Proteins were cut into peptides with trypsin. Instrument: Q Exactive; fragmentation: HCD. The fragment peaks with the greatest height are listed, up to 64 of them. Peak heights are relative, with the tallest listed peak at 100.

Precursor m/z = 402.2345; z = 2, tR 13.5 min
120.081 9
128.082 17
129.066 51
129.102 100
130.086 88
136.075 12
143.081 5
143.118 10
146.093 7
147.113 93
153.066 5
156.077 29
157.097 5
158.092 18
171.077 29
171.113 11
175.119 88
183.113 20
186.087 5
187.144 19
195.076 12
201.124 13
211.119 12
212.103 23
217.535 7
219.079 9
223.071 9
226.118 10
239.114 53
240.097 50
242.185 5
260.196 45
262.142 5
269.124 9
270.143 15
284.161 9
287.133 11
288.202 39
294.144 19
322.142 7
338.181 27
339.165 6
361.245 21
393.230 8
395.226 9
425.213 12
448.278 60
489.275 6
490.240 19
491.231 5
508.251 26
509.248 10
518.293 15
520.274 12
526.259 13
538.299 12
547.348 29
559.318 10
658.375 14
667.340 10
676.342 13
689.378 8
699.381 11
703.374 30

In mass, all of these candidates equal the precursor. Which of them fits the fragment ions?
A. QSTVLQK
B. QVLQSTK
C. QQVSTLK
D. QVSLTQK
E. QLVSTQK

Result: C, QQVSTLK. Ion matches (b and y): 1 for A, 1 for B, 5 for C, 1 for D and 1 for E.

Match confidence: 0.99
Marked peaks: y1 at 147.11 | y2 at 260.20 | y3 at 361.25 | y4 at 448.28 | y5 at 547.35 | y1-H2O at 129.10 | y1-NH3 at 130.09 | y2-H2O at 242.19 | y6-NH3 at 658.38 | b2-H2O at 239.11 | b2-NH3 at 240.10 | b3-H2O at 338.18 | b3-NH3 at 339.17 | b4-H2O at 425.21 | b5-H2O at 526.26 | parent-H2O++ at 393.23